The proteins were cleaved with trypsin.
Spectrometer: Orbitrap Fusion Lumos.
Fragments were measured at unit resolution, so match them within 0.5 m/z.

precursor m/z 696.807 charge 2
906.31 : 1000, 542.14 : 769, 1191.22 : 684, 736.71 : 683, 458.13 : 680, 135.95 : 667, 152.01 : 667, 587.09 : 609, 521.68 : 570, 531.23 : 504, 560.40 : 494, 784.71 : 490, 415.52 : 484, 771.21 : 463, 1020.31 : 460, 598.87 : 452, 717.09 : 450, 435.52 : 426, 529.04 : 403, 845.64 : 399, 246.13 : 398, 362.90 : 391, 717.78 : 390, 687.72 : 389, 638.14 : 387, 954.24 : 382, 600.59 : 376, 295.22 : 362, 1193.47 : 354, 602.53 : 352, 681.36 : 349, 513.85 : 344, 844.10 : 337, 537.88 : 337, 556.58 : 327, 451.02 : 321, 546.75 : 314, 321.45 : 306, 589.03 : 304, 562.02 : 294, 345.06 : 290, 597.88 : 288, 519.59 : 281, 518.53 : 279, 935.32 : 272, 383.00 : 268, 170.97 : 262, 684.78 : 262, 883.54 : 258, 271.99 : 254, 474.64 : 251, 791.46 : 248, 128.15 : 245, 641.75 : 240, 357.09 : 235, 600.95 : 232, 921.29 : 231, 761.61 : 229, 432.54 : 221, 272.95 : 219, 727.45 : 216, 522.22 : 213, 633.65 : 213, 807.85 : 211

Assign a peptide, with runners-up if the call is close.
  QASSLDDAM(ox)PDAR (99%)

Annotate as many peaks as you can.
y2 at 246.13 | b4-NH3 at 357.09 | y4 at 458.13 | precursor-H2O²⁺ at 687.72 | b7 at 717.09 | y7 at 791.46 | y8 at 906.31 | b9 at 935.32 | y11 at 1193.47

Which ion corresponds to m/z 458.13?
The peak at m/z 458.13 is the ion y4, which here means the last 4 residues (PDAR), charge 1+.

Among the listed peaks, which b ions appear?
b7 and b9.